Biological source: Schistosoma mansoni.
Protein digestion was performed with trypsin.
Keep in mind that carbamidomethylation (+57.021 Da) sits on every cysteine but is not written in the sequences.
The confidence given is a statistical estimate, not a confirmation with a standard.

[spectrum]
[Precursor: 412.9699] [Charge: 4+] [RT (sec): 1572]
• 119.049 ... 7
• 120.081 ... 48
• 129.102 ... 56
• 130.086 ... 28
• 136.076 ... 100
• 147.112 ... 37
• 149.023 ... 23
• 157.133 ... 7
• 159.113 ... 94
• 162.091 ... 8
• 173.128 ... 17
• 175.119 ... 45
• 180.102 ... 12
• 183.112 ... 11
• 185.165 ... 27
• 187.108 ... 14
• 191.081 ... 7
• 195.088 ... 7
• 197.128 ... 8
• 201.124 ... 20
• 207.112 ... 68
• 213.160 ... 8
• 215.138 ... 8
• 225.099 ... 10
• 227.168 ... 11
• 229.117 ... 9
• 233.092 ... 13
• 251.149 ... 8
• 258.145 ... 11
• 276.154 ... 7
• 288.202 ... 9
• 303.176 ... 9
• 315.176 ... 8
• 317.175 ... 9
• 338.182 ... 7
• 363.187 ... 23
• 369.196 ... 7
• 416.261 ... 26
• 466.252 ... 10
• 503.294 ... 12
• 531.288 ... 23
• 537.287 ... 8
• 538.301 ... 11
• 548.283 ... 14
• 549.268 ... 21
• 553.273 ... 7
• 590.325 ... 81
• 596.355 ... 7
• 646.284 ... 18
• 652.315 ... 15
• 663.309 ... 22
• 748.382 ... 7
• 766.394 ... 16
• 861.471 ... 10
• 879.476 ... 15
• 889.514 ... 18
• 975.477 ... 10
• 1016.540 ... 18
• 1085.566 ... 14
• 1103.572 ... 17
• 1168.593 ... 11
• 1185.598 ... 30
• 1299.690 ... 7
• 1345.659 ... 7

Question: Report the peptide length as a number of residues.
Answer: Number of residues: 15.

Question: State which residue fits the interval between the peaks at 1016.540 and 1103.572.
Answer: Taking the difference yields 87.032, in agreement with serine (S), residue mass 87.032.

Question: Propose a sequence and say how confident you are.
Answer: SVVLM[+15.9949]SHLGRPDGHK - confident

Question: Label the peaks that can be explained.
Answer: y1 147.112, y5 553.273, y7 766.394, y8 879.476, y9 1016.540, y10 1103.572, b2 187.108, y1-H2O 129.102, y1-NH3 130.086, y7-H2O 748.382, y8-H2O 861.471, y10-H2O 1085.566, y12-CH4SO 1299.690, y12-H2O 1345.659, a2 159.113, int(SHL) 338.182

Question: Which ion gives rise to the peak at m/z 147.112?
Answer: m/z: 147.112 | Ion: y1 | Description: the last residue (K), charge 1+

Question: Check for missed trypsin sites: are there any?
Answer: None present.

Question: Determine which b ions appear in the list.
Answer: b2.